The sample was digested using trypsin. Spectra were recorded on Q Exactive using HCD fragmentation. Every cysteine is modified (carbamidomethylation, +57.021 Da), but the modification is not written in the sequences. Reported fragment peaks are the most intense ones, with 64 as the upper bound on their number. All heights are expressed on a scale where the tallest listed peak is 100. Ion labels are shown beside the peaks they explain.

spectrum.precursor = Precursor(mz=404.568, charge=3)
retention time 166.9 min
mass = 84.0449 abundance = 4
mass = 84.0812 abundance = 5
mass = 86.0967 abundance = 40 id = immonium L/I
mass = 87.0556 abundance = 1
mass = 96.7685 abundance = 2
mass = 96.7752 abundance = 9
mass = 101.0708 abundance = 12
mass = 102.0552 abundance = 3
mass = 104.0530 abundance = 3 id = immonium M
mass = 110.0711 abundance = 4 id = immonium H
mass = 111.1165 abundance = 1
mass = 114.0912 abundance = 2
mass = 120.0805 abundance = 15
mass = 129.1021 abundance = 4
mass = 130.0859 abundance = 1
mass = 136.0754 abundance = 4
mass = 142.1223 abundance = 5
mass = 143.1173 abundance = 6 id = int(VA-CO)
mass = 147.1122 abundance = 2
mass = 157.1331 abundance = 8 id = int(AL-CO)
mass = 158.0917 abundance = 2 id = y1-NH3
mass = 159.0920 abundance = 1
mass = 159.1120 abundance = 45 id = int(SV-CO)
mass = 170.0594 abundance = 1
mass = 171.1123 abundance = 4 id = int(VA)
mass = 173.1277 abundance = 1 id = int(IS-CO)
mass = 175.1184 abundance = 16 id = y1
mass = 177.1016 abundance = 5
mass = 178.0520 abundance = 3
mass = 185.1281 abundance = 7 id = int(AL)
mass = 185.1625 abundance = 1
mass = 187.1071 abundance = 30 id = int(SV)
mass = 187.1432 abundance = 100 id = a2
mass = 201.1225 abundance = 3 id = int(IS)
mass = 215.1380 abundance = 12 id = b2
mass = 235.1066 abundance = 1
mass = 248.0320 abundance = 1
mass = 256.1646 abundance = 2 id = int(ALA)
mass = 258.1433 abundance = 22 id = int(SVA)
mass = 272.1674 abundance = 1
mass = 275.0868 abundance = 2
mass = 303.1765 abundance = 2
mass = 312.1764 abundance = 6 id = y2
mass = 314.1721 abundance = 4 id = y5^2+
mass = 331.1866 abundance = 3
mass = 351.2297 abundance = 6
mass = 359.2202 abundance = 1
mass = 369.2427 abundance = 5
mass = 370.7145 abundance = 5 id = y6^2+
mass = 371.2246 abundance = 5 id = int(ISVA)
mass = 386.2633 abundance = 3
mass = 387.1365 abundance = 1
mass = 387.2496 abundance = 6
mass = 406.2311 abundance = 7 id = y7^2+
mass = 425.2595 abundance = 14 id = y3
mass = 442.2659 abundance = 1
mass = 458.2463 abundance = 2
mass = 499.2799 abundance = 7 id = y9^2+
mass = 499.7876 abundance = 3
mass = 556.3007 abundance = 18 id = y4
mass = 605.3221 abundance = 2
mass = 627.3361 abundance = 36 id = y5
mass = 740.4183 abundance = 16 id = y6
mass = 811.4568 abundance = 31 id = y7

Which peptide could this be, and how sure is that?
TISVALAMLHR 0.99

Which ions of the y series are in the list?
y1, y2, y3, y4, y5, y6, y7 and y9.

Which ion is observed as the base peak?
The m/z 187.1432 peak is a2, meaning the first 2 residues (TI), charge 1+, minus CO.

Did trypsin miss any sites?
It has none.